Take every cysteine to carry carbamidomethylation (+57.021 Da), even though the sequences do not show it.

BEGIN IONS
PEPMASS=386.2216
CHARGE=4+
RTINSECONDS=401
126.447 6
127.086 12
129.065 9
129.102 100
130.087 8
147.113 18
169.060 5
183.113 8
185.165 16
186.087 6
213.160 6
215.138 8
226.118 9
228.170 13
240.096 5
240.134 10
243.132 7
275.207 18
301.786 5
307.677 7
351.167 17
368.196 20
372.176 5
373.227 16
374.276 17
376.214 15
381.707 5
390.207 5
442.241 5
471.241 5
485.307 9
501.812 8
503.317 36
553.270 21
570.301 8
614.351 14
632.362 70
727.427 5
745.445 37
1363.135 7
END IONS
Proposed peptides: {"QQKQGQVLEEVKK": "99%"}
Modified residues: none
Molecular formula: C66H116N20O22
Calculated mass: 1540.8573 Da
Intensity explained: 81%
Residues the ladder does not order: Q1-G5, Q6-V7
Annotated peaks: y1-H2O+ = 129.102, y1-NH3+ = 130.087, y1+ = 147.113, internal VL-CO = 185.165, internal QG = 186.087, internal VL = 213.160, internal LE-CO = 215.138, internal VK = 228.170, b2-NH3+ = 240.096, internal LE = 243.132, y2+ = 275.207, y5-H2O++ = 307.677, b3-NH3+ = 368.196, internal LEE = 372.176, y6++ = 373.227, y3+ = 374.276, b7-H2O++ = 390.207, internal QKQG = 442.241, internal VLEE = 471.241, y4-H2O+ = 485.307, y4+ = 503.317, b5-NH3+ = 553.270, b5+ = 570.301, y5-H2O+ = 614.351, y5+ = 632.362, y6-H2O+ = 727.427, y6+ = 745.445

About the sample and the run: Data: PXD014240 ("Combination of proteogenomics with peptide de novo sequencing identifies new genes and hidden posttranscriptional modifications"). The sample analysed here came from Sordaria macrospora. Recorded for this sample: strain: R19027 (wild type); genotype: wild type; genome: PRJNA391581; material: mycelium; time: 7 days; medium: BMM liquid medium; method: trypsin digestion, pH 8. Proteolysis: trypsin.